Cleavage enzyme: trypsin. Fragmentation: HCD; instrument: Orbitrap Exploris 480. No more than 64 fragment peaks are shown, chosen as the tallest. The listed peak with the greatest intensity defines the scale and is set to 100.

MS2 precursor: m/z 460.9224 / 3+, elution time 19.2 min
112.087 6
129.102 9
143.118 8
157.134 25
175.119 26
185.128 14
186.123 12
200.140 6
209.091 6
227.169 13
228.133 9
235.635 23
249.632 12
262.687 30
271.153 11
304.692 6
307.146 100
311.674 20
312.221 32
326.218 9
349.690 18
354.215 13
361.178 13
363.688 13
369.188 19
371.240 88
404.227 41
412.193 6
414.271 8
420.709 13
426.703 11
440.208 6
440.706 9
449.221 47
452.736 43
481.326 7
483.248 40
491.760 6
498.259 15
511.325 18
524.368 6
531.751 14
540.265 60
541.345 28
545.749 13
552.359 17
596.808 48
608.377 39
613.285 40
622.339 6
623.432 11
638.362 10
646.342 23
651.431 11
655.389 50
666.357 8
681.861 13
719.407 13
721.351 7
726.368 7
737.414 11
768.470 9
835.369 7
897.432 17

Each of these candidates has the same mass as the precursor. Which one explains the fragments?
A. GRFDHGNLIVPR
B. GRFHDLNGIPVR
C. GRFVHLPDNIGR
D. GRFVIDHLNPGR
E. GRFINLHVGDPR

The peptide is GRFHDLNGIPVR (B). b and y ion matches: 8 for A, 15 for B, 2 for C, 1 for D and 1 for E.

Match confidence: 99%
Fragment matches:
- R-NH3 immonium, 112.087
- y1, 175.119
- y3²⁺, 186.123
- int LN-CO, 200.140
- int LN, 228.133
- b4²⁺, 249.632
- b5²⁺, 307.146
- y3-NH3, 354.215
- b6²⁺, 363.688
- y3, 371.240
- b7-NH3²⁺, 412.193
- b7²⁺, 420.709
- b8-NH3²⁺, 440.706
- b8²⁺, 449.221
- b4, 498.259
- y5, 541.345
- b5, 613.285
- y6-NH3, 638.362
- y6, 655.389
- b6, 726.368
- y7, 768.470
- b8, 897.432